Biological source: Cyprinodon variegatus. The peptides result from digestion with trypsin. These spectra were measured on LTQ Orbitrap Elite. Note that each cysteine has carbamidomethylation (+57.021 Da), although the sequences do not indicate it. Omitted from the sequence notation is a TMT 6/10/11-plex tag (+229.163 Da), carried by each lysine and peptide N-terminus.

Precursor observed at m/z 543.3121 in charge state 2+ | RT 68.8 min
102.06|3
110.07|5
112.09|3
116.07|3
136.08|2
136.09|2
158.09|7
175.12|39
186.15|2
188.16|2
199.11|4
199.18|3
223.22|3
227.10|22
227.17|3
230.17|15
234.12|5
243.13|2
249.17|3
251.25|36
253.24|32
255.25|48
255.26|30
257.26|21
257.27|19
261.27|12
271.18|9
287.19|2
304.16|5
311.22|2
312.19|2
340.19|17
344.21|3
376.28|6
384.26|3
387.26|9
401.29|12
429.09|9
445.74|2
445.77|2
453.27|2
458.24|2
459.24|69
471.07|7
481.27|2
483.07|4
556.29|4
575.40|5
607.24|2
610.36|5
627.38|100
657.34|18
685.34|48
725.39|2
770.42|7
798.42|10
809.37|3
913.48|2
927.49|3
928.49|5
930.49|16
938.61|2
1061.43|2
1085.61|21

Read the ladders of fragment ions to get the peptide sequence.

Given a precursor m/z of 543.3121 and a charge of 2+, the neutral mass equals 1084.610 Da.

y-ion series, C-terminus onward, starting at 19.018 (water plus a proton):
y1 175.12: +156.10 = R
y3 401.29: +226.17 = possibly L/I + L/I
y5 627.38: +226.09 = a gap consistent with E + P
Delta (MH+ - last y): 458.24 = a gap consistent with D + N, after taking off the terminal +229.16

The b series goes from the N-terminus, and its starting value is a proton (1.007):
b1 287.19: +286.18 = G with the terminal +229.16
b2 344.21: +57.02 = G
b3 459.24: +115.03 = D
b4 556.29: +97.05 = P
b5 685.34: +129.05 = E
b6 798.42: +113.08 = L/I
Final b -> MH+ less water: 269.19 = a gap consistent with L/I + R

b 798.42 plus y 175.12 differs from the neutral mass plus two protons by 113.08 = L/I

Peptide: GGDPEIIR | calculated mass: 1084.608 Da. The masses do not tell L from I, so that choice is not read from the ladders.

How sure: very high
Assignments: y5 = 627.38, b3 = 459.24, b5 = 685.34, y1 = 175.12, int(PE) = 227.10, prec = 1085.61, a5 = 657.34, int(PEI) = 340.19, tag ion = 230.17, y3 = 401.29, b6 = 798.42, y2-NH3 = 271.18, a6 = 770.42, y1-NH3 = 158.09, y5-NH3 = 610.36, b4 = 556.29, int(PE-CO) = 199.11, E immonium = 102.06, int(II-CO) = 199.18, y3-NH3 = 384.26, int(II) = 227.17, R-NH3 immonium = 112.09, b2 = 344.21, int(PEII) = 453.27, y6-NH3 = 725.39, int(EI) = 243.13, b1 = 287.19